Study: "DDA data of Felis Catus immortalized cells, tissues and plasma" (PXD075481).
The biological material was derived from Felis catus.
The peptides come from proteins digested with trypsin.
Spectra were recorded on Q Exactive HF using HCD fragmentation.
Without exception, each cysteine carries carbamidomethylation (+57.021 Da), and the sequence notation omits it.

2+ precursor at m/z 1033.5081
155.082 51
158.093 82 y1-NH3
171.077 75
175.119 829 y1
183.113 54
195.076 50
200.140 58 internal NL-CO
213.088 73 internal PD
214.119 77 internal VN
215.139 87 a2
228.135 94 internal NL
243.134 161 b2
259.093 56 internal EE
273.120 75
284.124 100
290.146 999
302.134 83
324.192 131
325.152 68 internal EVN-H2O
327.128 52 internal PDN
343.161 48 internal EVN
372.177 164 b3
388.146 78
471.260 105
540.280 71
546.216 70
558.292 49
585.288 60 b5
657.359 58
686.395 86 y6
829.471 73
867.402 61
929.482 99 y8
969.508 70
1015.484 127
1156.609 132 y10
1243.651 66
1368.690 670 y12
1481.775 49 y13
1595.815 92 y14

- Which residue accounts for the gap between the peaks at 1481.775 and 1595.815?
  The gap equals 114.040 and corresponds to asparagine (N), which has a residue mass of 114.043.

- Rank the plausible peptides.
  #1 IEEVNLPDNINEGQVQVR: 90%

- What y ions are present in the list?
  y1, y6, y8, y10, y12, y13 and y14.

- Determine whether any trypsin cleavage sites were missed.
  The peptide contains none.